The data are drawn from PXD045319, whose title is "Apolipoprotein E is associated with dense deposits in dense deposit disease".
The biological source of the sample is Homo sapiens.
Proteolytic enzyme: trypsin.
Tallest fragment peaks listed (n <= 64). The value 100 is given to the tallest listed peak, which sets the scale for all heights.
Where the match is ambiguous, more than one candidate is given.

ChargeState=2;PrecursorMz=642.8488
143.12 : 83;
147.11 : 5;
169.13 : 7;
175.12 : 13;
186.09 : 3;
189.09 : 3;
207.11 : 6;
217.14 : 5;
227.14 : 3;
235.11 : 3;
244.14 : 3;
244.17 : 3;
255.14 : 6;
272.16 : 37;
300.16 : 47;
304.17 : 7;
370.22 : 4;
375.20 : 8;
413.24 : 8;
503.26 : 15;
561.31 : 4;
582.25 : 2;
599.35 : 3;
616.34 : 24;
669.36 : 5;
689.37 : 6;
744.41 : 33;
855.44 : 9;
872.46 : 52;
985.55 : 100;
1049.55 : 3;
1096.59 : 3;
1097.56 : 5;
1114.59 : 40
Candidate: (cam)-LELQQLQAER (likely, 75%); alternatively anything else (long shot, 25%)
Interpreted peaks:
a1 143.12
y1 175.12
a2 272.16
b2 300.16
y2 304.17
y3 375.20
b3 413.24
y4 503.26
y5 616.34
b5 669.36
y6 744.41
y7-NH3 855.44
y7 872.46
y8 985.55
y9-H2O 1096.59
y9-NH3 1097.56
y9 1114.59